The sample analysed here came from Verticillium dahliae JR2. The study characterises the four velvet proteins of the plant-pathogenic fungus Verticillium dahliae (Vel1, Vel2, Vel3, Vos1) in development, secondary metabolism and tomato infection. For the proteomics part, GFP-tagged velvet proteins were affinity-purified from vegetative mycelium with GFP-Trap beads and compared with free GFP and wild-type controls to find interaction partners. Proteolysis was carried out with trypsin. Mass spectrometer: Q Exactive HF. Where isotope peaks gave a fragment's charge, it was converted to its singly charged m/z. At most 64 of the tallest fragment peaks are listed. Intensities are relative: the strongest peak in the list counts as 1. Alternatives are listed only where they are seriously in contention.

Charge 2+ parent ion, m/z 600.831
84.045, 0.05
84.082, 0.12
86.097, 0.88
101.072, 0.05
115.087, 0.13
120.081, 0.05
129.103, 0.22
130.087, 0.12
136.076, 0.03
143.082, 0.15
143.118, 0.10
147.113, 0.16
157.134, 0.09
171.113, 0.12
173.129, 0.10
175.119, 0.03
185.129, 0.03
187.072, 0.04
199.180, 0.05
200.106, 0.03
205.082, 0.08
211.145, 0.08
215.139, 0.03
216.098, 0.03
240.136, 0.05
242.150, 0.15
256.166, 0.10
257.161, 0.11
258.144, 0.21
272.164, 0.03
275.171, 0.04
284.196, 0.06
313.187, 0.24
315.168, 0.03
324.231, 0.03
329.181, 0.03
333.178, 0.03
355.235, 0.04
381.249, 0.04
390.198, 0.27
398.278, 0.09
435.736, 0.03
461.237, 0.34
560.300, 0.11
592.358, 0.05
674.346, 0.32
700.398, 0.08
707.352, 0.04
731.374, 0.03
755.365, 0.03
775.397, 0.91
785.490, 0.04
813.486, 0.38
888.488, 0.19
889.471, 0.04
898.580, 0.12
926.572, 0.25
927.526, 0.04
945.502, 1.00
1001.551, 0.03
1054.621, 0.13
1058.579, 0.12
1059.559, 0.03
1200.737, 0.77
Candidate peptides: {"AALGLTNVAGGEK": "firm"}
Mods: none; Bonds covered: 10 of 12; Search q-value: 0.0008; Measured neutral mass: 1199.647 Da; Order taken from the database: G11-E12
Annotated peaks: 84.045 imm. E-H2O, 84.082 imm. K-NH3, 86.097 imm. L/I, 115.087 a2, 129.103 y1-H2O, 130.087 y1-NH3, 143.082 b2, 143.118 internal LG-CO, 147.113 y1, 157.134 internal AL-CO, 171.113 internal LG, 185.129 internal AL, 187.072 internal GE, 215.139 internal LT, 216.098 internal TN, 242.150 internal ALG, 256.166 b3, 258.144 y2-H2O, 284.196 internal LGL, 313.187 b4, 315.168 y3-H2O, 329.181 internal LTN, 333.178 y3, 355.235 internal ALGL, 390.198 y4, 435.736 y9-H2O++, 461.237 y5, 560.300 y6, 674.346 y7, 775.397 y8, 888.488 y9, 945.502 y10, 1058.579 y11